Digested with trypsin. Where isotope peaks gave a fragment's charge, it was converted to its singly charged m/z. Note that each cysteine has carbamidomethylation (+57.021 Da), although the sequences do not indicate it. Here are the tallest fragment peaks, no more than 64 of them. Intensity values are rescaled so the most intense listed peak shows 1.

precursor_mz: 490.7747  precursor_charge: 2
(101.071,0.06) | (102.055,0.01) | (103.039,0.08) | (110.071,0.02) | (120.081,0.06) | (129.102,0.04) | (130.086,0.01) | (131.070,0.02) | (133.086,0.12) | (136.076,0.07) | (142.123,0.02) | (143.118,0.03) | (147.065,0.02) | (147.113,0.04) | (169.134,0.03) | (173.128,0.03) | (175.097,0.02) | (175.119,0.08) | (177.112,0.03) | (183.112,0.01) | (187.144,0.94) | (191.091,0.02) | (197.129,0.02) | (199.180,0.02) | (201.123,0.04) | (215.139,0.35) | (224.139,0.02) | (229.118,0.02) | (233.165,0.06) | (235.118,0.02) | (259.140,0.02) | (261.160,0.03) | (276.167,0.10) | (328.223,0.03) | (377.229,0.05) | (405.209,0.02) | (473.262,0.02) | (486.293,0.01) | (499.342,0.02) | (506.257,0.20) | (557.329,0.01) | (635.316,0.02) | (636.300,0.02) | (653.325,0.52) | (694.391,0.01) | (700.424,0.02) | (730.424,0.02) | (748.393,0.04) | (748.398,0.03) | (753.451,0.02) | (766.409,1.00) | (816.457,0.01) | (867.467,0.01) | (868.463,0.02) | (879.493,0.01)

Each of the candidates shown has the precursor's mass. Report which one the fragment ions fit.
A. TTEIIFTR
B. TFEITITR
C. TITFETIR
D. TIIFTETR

Answer D: TIIFTETR.

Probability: 0.99
Interpreted peaks:
- y6, 766.409
- a2, 187.144
- y5, 653.325
- b2, 215.139
- y4, 506.257
- y2, 276.167
- y1, 175.119
- imm F, 120.081
- internal IF-CO, 233.165
- b3, 328.223
- y6-H2O, 748.398
- internal IF, 261.160
- y3, 405.209
- y5-H2O, 635.316
- y5-NH3, 636.300
- b2-H2O, 197.129
- y2-NH3, 259.140
- y7, 879.493
- imm E, 102.055